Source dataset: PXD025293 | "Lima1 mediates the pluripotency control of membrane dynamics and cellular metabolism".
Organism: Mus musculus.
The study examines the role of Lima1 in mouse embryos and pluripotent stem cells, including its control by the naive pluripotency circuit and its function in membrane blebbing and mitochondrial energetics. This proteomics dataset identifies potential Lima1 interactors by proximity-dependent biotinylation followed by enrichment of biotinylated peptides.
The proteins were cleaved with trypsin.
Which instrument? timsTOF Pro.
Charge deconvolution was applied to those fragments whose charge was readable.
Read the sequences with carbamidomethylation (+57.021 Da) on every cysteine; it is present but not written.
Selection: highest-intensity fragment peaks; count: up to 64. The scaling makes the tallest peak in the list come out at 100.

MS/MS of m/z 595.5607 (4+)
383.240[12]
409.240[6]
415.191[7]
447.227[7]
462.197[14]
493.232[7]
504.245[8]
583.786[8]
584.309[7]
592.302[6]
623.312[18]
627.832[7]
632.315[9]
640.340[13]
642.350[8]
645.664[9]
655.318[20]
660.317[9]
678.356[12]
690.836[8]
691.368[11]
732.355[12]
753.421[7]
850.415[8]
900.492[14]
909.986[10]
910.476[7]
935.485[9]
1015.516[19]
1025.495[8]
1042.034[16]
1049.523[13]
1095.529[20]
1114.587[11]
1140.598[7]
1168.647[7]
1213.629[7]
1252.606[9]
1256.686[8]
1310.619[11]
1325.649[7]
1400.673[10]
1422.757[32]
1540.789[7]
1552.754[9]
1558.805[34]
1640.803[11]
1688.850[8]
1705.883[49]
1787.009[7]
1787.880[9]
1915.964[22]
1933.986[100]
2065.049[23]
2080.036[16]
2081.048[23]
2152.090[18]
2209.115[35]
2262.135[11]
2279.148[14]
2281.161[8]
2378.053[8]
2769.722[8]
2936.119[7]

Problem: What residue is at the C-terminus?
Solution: It is lysine (K).

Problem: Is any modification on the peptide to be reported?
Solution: No.

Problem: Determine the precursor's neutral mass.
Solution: Neutral mass = 4 × (m/z − 1.00728) = 2378.214 Da.

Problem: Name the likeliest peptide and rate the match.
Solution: VAGAFDLFHIGHVDFLQEVHK (prob. 99%)

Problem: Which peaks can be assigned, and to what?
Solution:
1933.986: y16
1705.883: y14
2209.115: y19
1558.805: y13
2081.048: y17
1915.964: y16-18
1015.516: y8
623.312: b17(3+)
2152.090: y18
900.492: y7
640.340: y5
383.240: y3
1114.587: y9
2262.135: y20-18
909.986: y15(2+)
504.245: int(DFLQ)
1688.850: y14-17
1540.789: y13-18
753.421: y6

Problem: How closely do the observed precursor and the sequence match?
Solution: The expected m/z is 595.5616, making the error -1.5 ppm.

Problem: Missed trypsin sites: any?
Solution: No missed sites.

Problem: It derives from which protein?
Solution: Ethanolamine-phosphate cytidylyltransferase (Pcyt2, Q922E4), residues 236 to 256; it is shared, with other genes numbering 1.

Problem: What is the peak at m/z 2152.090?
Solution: That peak, m/z 2152.090, is y18: the last 18 residues (AFDLFHIGHVDFLQEVHK), charge 1+.